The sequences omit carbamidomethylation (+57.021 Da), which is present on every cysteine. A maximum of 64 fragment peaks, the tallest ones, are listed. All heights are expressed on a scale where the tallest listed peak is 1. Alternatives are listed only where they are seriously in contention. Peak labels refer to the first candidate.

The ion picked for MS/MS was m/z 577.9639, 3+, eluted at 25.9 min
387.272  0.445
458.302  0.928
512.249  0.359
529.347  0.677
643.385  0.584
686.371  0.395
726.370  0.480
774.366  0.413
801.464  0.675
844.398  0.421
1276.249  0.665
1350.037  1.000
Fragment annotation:
  387.27 y3 +VIR
  458.30 y4 +A
  529.35 y5 +A
  643.39 y6 +N
  801.46 y8 +GT
  844.40 b8
Proposed sequence: NHIYTSGASGTNAAVIR (0.90)
Modified residues: none
Calculated mass: 1730.8700 Da
Bond coverage: 6 of 16
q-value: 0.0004
Neutral mass: 1730.870 Da

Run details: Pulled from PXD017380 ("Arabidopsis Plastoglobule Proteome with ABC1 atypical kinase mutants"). The sample under study is from Arabidopsis thaliana. Experimental condition: strain: Col-0; time: 2.5 weeks growth; medium: soil, 16 hour photoperiod. Protease for the digest: trypsin. MS instrument: Q Exactive.